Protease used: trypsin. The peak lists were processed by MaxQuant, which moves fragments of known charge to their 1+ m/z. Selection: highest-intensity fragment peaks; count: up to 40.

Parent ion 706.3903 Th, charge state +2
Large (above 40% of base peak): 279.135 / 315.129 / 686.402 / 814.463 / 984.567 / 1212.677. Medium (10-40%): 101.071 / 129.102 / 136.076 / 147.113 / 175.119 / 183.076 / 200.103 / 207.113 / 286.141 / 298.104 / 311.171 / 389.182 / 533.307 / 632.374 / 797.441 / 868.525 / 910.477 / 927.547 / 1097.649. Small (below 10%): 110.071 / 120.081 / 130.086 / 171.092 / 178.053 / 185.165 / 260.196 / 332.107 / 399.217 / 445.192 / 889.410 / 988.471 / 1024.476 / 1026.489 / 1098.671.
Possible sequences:
1. AQDLGIQPMAVIR: firm, 99%
Modifications: none; Formula: C61H106N18O18S; Monoisotopic mass: 1410.7653 Da; Error: +0.5 ppm; Matched intensity: 60%; Bond coverage: 7 of 12; Residues whose order the peaks leave open: A1-Q2, P8-I12
Fragment ions: 101.071 [imm Q]; 175.119 [y1]; 183.076 [b2-NH3]; 200.103 [b2]; 286.141 [internal DLG]; 298.104 [b3-NH3]; 315.129 [b3]; 399.217 [y7-NH3++]; 686.402 [y6]; 797.441 [y7-NH3]; 814.463 [y7]; 927.547 [y8]; 984.567 [y9]; 1097.649 [y10]; 1212.677 [y11]